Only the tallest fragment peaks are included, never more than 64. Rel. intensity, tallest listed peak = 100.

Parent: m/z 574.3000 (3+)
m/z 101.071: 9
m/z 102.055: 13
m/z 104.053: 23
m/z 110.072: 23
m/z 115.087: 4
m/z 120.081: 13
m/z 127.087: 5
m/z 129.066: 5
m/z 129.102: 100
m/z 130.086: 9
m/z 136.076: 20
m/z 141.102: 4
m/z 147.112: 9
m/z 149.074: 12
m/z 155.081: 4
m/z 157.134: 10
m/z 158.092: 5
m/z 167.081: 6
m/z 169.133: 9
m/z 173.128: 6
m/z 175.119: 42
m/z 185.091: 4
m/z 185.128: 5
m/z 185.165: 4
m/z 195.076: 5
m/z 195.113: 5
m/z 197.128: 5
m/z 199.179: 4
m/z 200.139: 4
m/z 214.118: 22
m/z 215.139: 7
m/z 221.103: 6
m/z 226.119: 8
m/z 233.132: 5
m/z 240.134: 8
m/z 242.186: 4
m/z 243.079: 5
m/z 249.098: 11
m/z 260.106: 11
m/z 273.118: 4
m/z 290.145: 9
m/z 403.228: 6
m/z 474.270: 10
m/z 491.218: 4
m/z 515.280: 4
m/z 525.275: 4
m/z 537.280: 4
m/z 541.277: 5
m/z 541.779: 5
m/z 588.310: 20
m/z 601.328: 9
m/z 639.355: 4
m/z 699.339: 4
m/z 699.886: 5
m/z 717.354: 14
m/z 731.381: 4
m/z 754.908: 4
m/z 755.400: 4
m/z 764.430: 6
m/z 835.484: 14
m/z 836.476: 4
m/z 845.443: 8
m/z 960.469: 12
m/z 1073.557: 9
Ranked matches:
#1 MQM[Oxidation]LKLDKENALDR: low, 45%
#2 MQM[Oxidation]LKLDKENAIDR: low, 45%
Observed mass: 1719.878 Da
Labelled peaks for the first candidate: 175.119 is y1, 290.145 is y2, 403.228 is y3, 474.270 is y4, 588.310 is y5, 717.354 is y6, 845.443 is y7, 960.469 is y8, 1073.557 is y9, 537.280 is y9++, 601.328 is y10++, 731.381 is y12++, 260.106 is b2, 158.092 is y1-NH3, 273.118 is y2-NH3, 699.339 is y6-H2O, 243.079 is b2-NH3, 101.071 is Q immonium, 102.055 is E immonium, 104.053 is M immonium

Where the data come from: Taxonomy: Homo sapiens. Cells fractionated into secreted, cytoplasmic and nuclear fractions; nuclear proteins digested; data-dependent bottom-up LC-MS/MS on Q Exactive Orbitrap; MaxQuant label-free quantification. The sample: material: primary fibroblasts; treatment: untreated control; extract: nuclear protein fraction; method: LC-MS/MS Q Exactive, data-dependent, label-free. Digestion was done with trypsin. Precursor fragmentation: HCD.